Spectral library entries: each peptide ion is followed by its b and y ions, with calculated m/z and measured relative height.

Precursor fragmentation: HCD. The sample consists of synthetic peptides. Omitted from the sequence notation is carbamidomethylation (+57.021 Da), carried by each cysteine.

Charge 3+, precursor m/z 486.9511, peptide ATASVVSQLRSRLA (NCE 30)
mz=643.881 | intensity=100.0 | annotation=y12^2
mz=608.362 | intensity=66.0 | annotation=y11^2
mz=515.312 | intensity=31.0 | annotation=y9^2
mz=564.846 | intensity=22.0 | annotation=y10^2
mz=173.092 | intensity=13.0 | annotation=b2
mz=465.778 | intensity=9.0 | annotation=y8^2
mz=694.404 | intensity=9.0 | annotation=y13^2
mz=685.399 | intensity=2.0 | annotation=b13^2

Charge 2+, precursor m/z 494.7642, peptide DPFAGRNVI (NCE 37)
mz=629.373 | intensity=100.0 | annotation=y6
mz=776.441 | intensity=78.0 | annotation=y7
mz=558.336 | intensity=48.0 | annotation=y5
mz=213.087 | intensity=29.0 | annotation=b2
mz=360.155 | intensity=11.0 | annotation=b3
mz=132.102 | intensity=7.0 | annotation=y1
mz=758.358 | intensity=6.0 | annotation=b7
mz=644.315 | intensity=4.0 | annotation=b6
mz=437.251 | intensity=3.0 | annotation=y8^2
mz=501.314 | intensity=3.0 | annotation=y4
mz=431.193 | intensity=2.0 | annotation=b4
mz=873.494 | intensity=2.0 | annotation=y8
mz=379.683 | intensity=1.0 | annotation=b7^2
mz=857.426 | intensity=1.0 | annotation=b8

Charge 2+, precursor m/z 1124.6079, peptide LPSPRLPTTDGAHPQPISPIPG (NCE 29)
mz=1038.565 | intensity=100.0 | annotation=b20^2
mz=1343.707 | intensity=56.2 | annotation=b13
mz=784.913 | intensity=50.0 | annotation=b15^2
mz=889.981 | intensity=37.5 | annotation=b17^2
mz=905.509 | intensity=25.0 | annotation=y9
mz=933.497 | intensity=25.0 | annotation=b18^2
mz=1078.589 | intensity=25.0 | annotation=b10
mz=173.092 | intensity=18.8 | annotation=y2
mz=680.398 | intensity=18.8 | annotation=y7
mz=1568.818 | intensity=18.8 | annotation=b15
mz=298.176 | intensity=12.5 | annotation=b3
mz=1170.627 | intensity=12.5 | annotation=y12
mz=1206.648 | intensity=12.5 | annotation=b12
mz=672.357 | intensity=6.2 | annotation=b13^2
mz=982.023 | intensity=6.2 | annotation=b19^2